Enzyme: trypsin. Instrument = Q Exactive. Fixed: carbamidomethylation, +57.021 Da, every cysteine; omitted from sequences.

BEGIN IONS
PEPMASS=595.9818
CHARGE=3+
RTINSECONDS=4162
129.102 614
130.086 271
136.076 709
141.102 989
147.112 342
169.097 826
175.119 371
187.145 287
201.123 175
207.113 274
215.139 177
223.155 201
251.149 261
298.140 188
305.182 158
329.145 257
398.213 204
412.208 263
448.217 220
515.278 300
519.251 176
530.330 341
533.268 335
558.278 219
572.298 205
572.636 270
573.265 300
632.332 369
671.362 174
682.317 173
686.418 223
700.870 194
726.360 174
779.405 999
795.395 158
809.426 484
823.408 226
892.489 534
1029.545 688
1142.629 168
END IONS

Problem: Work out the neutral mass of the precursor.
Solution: Subtract 1.00728 from the m/z and multiply the result by 3: 1784.924 Da.

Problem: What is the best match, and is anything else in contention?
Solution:
* APAEQFIHIFVNNSAK (prob. 99%)

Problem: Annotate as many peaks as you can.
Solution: 779.405 -> y7 | 141.102 -> a2 | 169.097 -> b2 | 1029.545 -> y9 | 129.102 -> y1-18 | 892.489 -> y8 | 809.426 -> y14^2 | 632.332 -> y6 | 147.112 -> y1 | 533.268 -> y5 | 573.265 -> internal-PAEQF | 515.278 -> y9^2 | 130.086 -> y1-17 | 572.636 -> y15^3 iso1 | 251.149 -> internal-IH | 329.145 -> internal-AEQ | 572.298 -> y15^3 | 223.155 -> internal-IH-28 | 700.870 -> y12-17^2 | 298.140 -> internal-PAE | 201.123 -> y2-17 | 1142.629 -> y10 | 305.182 -> y3